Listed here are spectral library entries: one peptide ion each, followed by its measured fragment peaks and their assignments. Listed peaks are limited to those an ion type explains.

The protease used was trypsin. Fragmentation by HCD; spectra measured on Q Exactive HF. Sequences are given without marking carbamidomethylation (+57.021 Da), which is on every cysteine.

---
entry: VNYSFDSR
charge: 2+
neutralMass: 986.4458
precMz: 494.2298
mz: [120.081, 136.076, 158.092, 175.119, 186.123, 197.092, 214.118, 223.108, 245.124, 250.118, 251.100, 262.151, 278.115, 360.154, 377.177, 524.246, 611.278, 756.329, 774.340, 871.359, 888.382]
RelativeIntensity: [39, 42, 5, 20, 13, 21, 53, 4, 7, 15, 5, 100, 6, 6, 16, 33, 70, 5, 92, 19, 43]
ann: ["F immonium", "Y immonium", "y1-NH3+", "y1+", "a2+", "b2-NH3+", "b2+", "internal-YS-CO", "y2-NH3+", "internal-NY-CO", "internal-YS", "y2+", "internal-NY", "b3-NH3+", "b3+", "y4+", "b5+", "y6-H2O+", "y6+", "y7-NH3+", "y7+"]
Confidence: confident

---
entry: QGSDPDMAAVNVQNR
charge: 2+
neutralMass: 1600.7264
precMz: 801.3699
mz: [158.092, 175.119, 186.087, 370.136, 493.238, 583.199, 630.328, 729.400, 792.369, 871.472, 1002.510, 1099.518, 1117.542, 1214.596, 1329.609]
RelativeIntensity: [43, 18, 88, 45, 22, 28, 39, 29, 36, 51, 36, 19, 34, 100, 26]
ann: ["a2+", "y1+", "b2+", "b4-H2O+", "y9-NH3++", "b6-NH3+", "y5+", "y6+", "precursor-H2O++", "y8+", "y9+", "y10-H2O+", "y10+", "y11+", "y12+"]
Confidence: confident

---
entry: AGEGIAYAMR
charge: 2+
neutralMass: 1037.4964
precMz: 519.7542
mz: [129.066, 136.076, 143.118, 158.092, 159.076, 171.112, 175.119, 187.071, 244.093, 258.108, 289.131, 315.130, 360.169, 377.196, 540.259, 611.296, 724.381, 781.402, 910.444, 967.469]
RelativeIntensity: [24, 38, 10, 10, 7, 6, 52, 25, 17, 8, 6, 13, 4, 14, 34, 100, 15, 56, 8, 8]
ann: ["b2+", "Y immonium", "internal-GI-CO", "y1-NH3+", "internal-GE-CO", "internal-GI", "y1+", "internal-GE", "internal-GEG", "b3+", "y2-NH3+", "b4+", "y3-NH3+", "y3+", "y4+", "y5+", "y6+", "y7+", "y8+", "y9+"]
Confidence: confident

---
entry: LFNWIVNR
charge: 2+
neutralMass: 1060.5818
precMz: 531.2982
mz: [120.081, 158.092, 159.091, 175.119, 233.165, 261.162, 262.119, 272.135, 273.134, 289.164, 301.129, 371.204, 375.202, 388.230, 414.214, 501.314, 513.281, 522.786, 687.393, 784.413, 801.436, 948.502]
RelativeIntensity: [100, 5, 47, 29, 75, 20, 10, 8, 12, 4, 9, 6, 11, 34, 9, 43, 6, 6, 42, 14, 98, 25]
ann: ["F immonium", "y1-NH3+", "W immonium", "y1+", "a2+", "b2+", "internal-FN", "y2-NH3+", "internal-NW-CO", "y2+", "internal-NW", "y3-NH3+", "b3+", "y3+", "internal-NWI", "y4+", "internal-NWIV", "precursor-NH3++", "y5+", "y6-NH3+", "y6+", "y7+"]
Confidence: confident

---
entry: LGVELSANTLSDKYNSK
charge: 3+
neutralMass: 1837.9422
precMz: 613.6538
mz: [129.102, 130.086, 131.081, 136.075, 143.118, 147.112, 157.097, 159.076, 171.112, 197.128, 201.123, 215.139, 216.097, 229.118, 234.145, 243.134, 270.180, 286.139, 331.162, 348.187, 371.228, 374.167, 399.223, 511.250, 576.784, 585.292, 620.811, 639.345, 655.321, 655.817, 664.327, 712.358, 720.868, 754.371, 776.385, 785.391, 823.396, 841.404, 863.436, 954.487, 1055.535, 1152.556, 1169.579, 1223.592, 1240.614, 1310.618, 1327.645]
RelativeIntensity: [100, 14, 12, 27, 37, 28, 43, 13, 66, 11, 42, 44, 11, 45, 26, 17, 24, 44, 9, 23, 10, 11, 21, 26, 10, 23, 25, 33, 11, 16, 71, 17, 52, 25, 26, 41, 12, 96, 23, 55, 41, 15, 41, 9, 28, 13, 45]
ann: ["y1-H2O+", "y1-NH3+", "internal-SA-CO", "Y immonium", "a2+", "y1+", "internal-GV", "internal-SA", "b2+", "internal-TL-H2O", "internal-LS", "internal-TL", "internal-NT", "internal-VE", "y2+", "internal-EL", "b3+", "internal-GVE", "y3-NH3+", "y3+", "a4+", "internal-SANT", "b4+", "y4+", "y10-NH3++", "y10++", "y11++", "y5+", "y12-H2O++", "y12-NH3++", "y12++", "y13-NH3++", "y13++", "y6+", "y14-H2O++", "y14++", "y7-H2O+", "y7+", "y16++", "y8+", "y9+", "y10-NH3+", "y10+", "y11-NH3+", "y11+", "y12-NH3+", "y12+"]
Confidence: confident